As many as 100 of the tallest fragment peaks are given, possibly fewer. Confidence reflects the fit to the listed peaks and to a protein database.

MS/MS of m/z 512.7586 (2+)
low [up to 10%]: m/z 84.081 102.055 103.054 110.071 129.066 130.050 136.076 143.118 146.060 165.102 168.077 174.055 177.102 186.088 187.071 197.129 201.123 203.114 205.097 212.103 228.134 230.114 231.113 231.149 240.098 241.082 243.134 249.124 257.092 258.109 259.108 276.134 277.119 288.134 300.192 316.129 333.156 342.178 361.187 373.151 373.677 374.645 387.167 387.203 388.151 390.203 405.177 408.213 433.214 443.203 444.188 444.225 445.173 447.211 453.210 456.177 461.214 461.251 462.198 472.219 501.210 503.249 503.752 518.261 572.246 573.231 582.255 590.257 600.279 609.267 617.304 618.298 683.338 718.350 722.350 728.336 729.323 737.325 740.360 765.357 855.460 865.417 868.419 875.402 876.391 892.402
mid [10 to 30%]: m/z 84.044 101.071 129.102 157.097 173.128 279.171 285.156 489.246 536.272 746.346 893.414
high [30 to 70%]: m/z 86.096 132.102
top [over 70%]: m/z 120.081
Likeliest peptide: GVQGFQEFL - high
Formula: C48H69N11O14
Calculated mass: 1023.5025 Da
Explained intensity: 79%
Bonds covered: 7 of 8
Source protein: Constitutive coactivator of PPAR-gamma-like protein 2 (FAM120C, Q9NX05)
Residues: 2-10
Precursor neutral mass: 1023.503 Da
Interpreted peaks: 84.04 imm E-H2O, 86.10 imm L/I, 101.07 imm Q, 102.06 imm E, 120.08 imm F, 129.10 a2, 132.10 y1, 157.10 b2, 177.10 int GF-CO, 186.09 int QG, 205.10 int GF, 228.13 int VQ, 230.11 int QE-CO, 240.10 int QE-H2O, 249.12 int EF-CO, 258.11 int QE, 259.11 int EF-H2O, 276.13 int FQ, 277.12 int EF, 279.17 y2, 285.16 b3, 333.16 int QGF, 342.18 b4, 387.17 int FQE-H2O, 390.20 y3-H2O, 405.18 int FQE, 408.21 y3, 461.21 int QGFQ, 461.25 a5, 462.20 int GFQE, 472.22 b5-NH3, 489.25 b5, 503.75 precursor-H2O²⁺, 518.26 y4-H2O, 536.27 y4, 600.28 b6-NH3, 617.30 b6, 683.34 y5, 718.35 a7, 722.35 y6-H2O, 728.34 b7-H2O, 729.32 b7-NH3, 740.36 y6, 746.35 b7, 865.42 a8, 868.42 y7, 875.40 b8-H2O, 876.39 b8-NH3, 893.41 b8

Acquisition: Organism of origin: Homo sapiens. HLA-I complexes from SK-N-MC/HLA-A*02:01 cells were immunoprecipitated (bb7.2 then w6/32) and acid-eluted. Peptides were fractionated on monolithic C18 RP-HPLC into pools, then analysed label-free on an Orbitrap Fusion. Sample conditions: run type: fraction series; strain: SK-N-MC expressing HLA-A*02:01; material: cells; health: Ewing sarcoma; treatment: interferon gamma; dose: 100 IU/mL; time: 24 h; extract: HLA class I peptides (bb7.2 immunoprecipitation); fraction: 9. Sample preparation did not include digestion with a protease. MS instrument: Orbitrap Fusion | fragmentation: HCD.